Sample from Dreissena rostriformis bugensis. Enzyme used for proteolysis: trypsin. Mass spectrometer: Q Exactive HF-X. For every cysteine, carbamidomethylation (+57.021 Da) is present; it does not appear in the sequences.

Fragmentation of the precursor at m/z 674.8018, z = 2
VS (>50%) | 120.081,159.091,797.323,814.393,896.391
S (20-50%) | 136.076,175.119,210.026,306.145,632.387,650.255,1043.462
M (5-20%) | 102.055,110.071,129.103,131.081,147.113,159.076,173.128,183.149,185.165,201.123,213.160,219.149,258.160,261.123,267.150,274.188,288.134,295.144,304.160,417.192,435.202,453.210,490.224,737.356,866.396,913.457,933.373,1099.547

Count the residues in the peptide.
The peptide has 11 residues.

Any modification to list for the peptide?
No, there is none to report.

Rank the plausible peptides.
SAFFVFCGEER, confident, 99%

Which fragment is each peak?
| m/z | ion |
|---|---|
| 102.06 | Imm-E |
| 120.08 | Imm-F |
| 131.08 | a2 |
| 159.08 | b2 |
| 175.12 | y1 |
| 267.15 | internal-FF-CO |
| 288.13 | b3-H2O |
| 295.14 | internal-FF |
| 304.16 | y2 |
| 306.15 | b3 |
| 435.20 | b4-H2O |
| 453.21 | b4 |
| 490.22 | y4 |
| 650.26 | y5 |
| 797.32 | y6 |
| 896.39 | y7 |
| 1043.46 | y8 |

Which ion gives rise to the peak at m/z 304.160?
m/z 304.160 is y2: the last 2 residues (ER), charge 1+.

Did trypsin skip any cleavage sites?
No site was missed.

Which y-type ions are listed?
y1, y2, y4, y5, y6, y7 and y8.